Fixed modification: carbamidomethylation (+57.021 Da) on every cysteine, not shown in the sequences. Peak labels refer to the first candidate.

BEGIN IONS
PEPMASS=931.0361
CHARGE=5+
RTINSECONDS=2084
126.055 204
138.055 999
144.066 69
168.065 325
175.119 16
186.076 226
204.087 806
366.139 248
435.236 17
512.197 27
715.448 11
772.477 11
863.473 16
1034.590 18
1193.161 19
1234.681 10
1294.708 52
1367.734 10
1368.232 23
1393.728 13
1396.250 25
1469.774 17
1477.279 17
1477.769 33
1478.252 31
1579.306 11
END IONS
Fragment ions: ox HexNAc fragment 138.055, ox HexNAc fragment 144.066, ox HexNAc-2H2O 168.065, y1 175.119, ox HexNAc-H2O 186.076, ox HexNAc 204.087, ox HexHexNAc 366.139, y3 435.236, ox HexHexNAcFuc 512.197, Y1(3+) 863.473, y8 1034.590, Y0(2+) 1193.161, Y1(2+) 1294.708, Y1+Fuc(2+) 1367.734, Y1+Fuc(2+) M+1 1368.232, y11 1393.728, Y2(2+) 1396.250, Y3(2+) 1477.279, Y3(2+) M+1 1477.769
Sequences that fit:
1. VVLVNTTHKPFDIHVLHPYR, glycosylated (about 2264 Da of glycan, composition uncertain), taking the precursor as the M+2 isotope peak | fairly high

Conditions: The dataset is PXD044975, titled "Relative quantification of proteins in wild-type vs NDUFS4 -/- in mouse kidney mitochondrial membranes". The material is from Mus musculus. Sample details: material: kidney mitochondrial membranes; genotype: wild type; health: healthy; time: age 4-5 weeks. Proteins were proteolysed with trypsin. Precursors were fragmented using HCD; instrument: Q Exactive HF.